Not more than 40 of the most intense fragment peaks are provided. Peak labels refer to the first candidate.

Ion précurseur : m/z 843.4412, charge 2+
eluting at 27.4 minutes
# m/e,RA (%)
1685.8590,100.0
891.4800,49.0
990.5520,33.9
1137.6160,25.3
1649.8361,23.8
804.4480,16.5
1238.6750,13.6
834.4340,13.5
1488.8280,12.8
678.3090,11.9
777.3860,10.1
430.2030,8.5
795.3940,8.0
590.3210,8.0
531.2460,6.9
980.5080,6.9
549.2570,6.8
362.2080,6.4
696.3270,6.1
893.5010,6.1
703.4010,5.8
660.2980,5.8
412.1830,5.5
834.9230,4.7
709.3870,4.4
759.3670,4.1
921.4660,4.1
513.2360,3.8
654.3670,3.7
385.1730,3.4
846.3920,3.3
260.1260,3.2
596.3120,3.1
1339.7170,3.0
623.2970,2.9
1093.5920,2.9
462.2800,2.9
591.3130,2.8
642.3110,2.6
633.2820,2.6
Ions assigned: 260.1260 [b3], 362.2080 [y4], 430.2030 [b5-H2O], 531.2460 [b6-H2O], 549.2570 [b6], 590.3210 [y6], 678.3090 [b7-H2O], 696.3270 [b7], 703.4010 [y7], 777.3860 [b8-H2O], 795.3940 [b8], 804.4480 [y8], 834.4340 [precursor-H2O^2+], 834.9230 [precursor-NH3^2+], 891.4800 [y9], 990.5520 [y10], 1137.6160 [y11], 1238.6750 [y12], 1339.7170 [y13]
Best candidate: TASSTTFVSTIEVGSAK
Confidence: 99%
PTMs: none
Monoisotopic mass: 1684.8519 Da
Share of listed intensity explained: 54%
Backbone bonds with an ion: 10 of 16
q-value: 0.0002
Residues the ladder does not order: T1-S3, E12-V13, G14-K17

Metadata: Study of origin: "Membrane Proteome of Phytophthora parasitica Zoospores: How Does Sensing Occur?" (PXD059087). Source organism: Phytophthora nicotianae. Conditions of this sample: material: zoospore flagella membrane fraction; time: zoospore stage; medium: V8 liquid medium, then 2% water agar for 7 days, zoospores released in water; extract: membrane-enriched (Mem-PER), SDS-PAGE gel band in-gel tryptic digest. The digesting enzyme was trypsin. Measurements were performed with timsTOF Pro as the instrument.